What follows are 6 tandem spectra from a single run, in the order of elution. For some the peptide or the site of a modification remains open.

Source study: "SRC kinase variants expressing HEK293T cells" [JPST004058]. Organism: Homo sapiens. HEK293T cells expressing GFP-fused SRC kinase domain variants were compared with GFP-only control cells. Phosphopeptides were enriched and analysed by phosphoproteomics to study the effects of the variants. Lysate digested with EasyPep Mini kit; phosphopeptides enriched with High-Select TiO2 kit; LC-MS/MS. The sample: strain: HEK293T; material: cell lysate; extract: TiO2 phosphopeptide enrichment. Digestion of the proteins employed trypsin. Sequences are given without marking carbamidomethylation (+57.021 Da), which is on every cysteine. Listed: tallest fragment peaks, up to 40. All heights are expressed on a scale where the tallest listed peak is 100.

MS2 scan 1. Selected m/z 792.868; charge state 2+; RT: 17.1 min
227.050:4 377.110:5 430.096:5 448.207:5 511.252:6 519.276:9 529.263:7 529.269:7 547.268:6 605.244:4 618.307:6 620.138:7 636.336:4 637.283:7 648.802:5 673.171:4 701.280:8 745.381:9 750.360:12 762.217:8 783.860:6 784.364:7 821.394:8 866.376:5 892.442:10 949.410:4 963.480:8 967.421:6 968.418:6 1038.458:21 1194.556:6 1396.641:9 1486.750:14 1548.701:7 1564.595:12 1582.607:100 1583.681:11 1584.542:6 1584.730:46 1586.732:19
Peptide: TSTTGVATTQS[Phospho]PTPR (confidence 0.55); alternatively TSTTGVATTQSPT[Phospho]PR (confidence 0.40)
Taxon: Homo sapiens
Observed mass: 1583.721 Da
Assignments, assuming the first: 1584.730 precursor+; 1038.458 y9+; 1396.641 y13+; 519.276 a6+; 784.364 precursor-NH3++; 529.263 b6-H2O+; 618.307 b7+; 783.860 precursor-H2O++; 1194.556 y11+; 968.418 y8+ isotope; 967.421 y8+; 547.268 b6+; 448.207 b5+; 866.376 y7+; 949.410 y8-H2O+

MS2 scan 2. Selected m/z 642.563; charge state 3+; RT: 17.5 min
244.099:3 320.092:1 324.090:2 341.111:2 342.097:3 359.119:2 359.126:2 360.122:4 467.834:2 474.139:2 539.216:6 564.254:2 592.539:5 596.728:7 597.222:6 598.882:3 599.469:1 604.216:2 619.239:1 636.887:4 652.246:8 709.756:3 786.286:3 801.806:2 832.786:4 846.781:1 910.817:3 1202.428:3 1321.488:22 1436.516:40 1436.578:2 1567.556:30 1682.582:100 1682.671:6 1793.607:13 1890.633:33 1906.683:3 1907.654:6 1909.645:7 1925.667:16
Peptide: DQDMDEDY[Phospho]NREMER (confidence 0.99)
PTMs: phosphorylation on Y8
Matched intensity: 72%
Cleavages seen: 7 of 13
Taxon: Homo sapiens
Observed mass: 1924.667 Da
Assignments: 1682.582 y12+; 1436.516 y10+; 1567.556 y11+; 1321.488 y9+; 1925.667 precursor+; 1793.607 y13-NH3+; 652.246 y9-H2O++; 596.728 y8++; 539.216 y7++; 832.786 y12-H2O++; 636.887 precursor-NH3+++; 342.097 b3-NH3+; 709.756 y10-H2O++; 341.111 b3-H2O+; 359.119 b3+; 604.216 y13+++

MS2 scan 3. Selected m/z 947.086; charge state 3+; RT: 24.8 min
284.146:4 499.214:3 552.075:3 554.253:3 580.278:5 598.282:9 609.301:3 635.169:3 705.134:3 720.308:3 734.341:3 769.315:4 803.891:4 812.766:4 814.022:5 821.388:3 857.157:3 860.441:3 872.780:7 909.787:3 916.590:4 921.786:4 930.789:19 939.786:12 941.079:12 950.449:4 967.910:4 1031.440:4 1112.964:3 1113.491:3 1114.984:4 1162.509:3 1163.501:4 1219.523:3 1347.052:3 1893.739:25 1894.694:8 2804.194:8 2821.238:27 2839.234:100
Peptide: QATTNVYQVQTGSEY[Phospho]TDTSNHSSLK (confidence 0.35); alternatively QATTNVYQVQTGSEYTDTSNHSS[Phospho]LK (confidence 0.05); alternatively QATTNVYQVQTGSEYTDTSNHS[Phospho]SLK (confidence 0.05); alternatively QATTNVY[Phospho]QVQTGSEYTDTSNHSSLK (confidence 0.05)
Observed mass: 2838.236 Da
Assignments, assuming the first: 2839.234 precursor+; 941.079 precursor-H2O+++; 598.282 b6-NH3+; 1031.440 y18++; 1112.964 y19++; 1347.052 b24++; 499.214 b5-NH3+; 1162.509 y20++; 1219.523 y21++

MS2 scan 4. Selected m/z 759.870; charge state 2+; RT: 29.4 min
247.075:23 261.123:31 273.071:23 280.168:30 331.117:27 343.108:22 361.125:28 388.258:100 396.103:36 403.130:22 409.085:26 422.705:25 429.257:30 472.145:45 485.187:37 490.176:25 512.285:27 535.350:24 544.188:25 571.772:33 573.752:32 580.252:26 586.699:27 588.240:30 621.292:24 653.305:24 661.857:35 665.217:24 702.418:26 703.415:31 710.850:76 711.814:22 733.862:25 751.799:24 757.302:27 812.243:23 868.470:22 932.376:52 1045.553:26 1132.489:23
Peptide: ETENDDLTNVIQK (confidence 0.90)
PTMs: none
Matched intensity: 12%
Cleavages seen: 3 of 12
Taxon: Homo sapiens
Observed mass: 1517.725 Da
Assignments: 388.258 y3+; 702.418 y6+; 1045.553 y9+

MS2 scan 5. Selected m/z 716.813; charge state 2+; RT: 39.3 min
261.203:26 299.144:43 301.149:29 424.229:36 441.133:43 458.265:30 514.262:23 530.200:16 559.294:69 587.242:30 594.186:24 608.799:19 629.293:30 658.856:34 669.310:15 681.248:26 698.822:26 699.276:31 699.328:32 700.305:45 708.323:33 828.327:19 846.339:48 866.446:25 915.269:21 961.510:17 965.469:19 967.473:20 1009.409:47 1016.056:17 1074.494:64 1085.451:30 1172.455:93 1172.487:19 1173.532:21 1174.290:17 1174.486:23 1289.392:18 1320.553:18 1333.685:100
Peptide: IFYYFSNS[Phospho]PSK (confidence 0.60); alternatively IFYYFSNSPS[Phospho]K (confidence 0.35)
Taxon: Homo sapiens
Observed mass: 1431.611 Da
Assignments, assuming the first: 1172.455 y9+; 1074.494 y9-H3PO4+; 846.339 y7+; 1009.409 y8+; 424.229 b3+; 699.276 y6+; 301.149 y6-H3PO4++; 681.248 y6-H2O+; 514.262 y5-H3PO4+; 828.327 y7-H2O+

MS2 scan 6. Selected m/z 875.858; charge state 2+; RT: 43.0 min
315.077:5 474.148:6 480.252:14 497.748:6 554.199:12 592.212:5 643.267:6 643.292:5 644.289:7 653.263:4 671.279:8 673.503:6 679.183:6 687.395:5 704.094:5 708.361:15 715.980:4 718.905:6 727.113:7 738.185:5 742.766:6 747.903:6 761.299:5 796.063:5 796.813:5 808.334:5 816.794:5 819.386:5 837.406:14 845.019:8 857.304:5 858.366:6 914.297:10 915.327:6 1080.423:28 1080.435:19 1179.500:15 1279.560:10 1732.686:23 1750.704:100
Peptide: GTAY[Phospho]VVY[Phospho]EDIFDAK (confidence 0.98)
PTMs: phosphorylation on Y4 and phosphorylation on Y7
Matched intensity: 55%
Cleavages seen: 7 of 13
Taxon: Homo sapiens
Observed mass: 1749.701 Da
Assignments: 1750.704 precursor+; 1080.423 y8+; 708.361 y6+; 1179.500 y9+; 480.252 y4+; 837.406 y7+; 554.199 b5-H2O+; 914.297 b7+; 671.279 b6+; 761.299 y11++; 819.386 y7-H2O+; 796.813 y12++; 653.263 b6-H2O+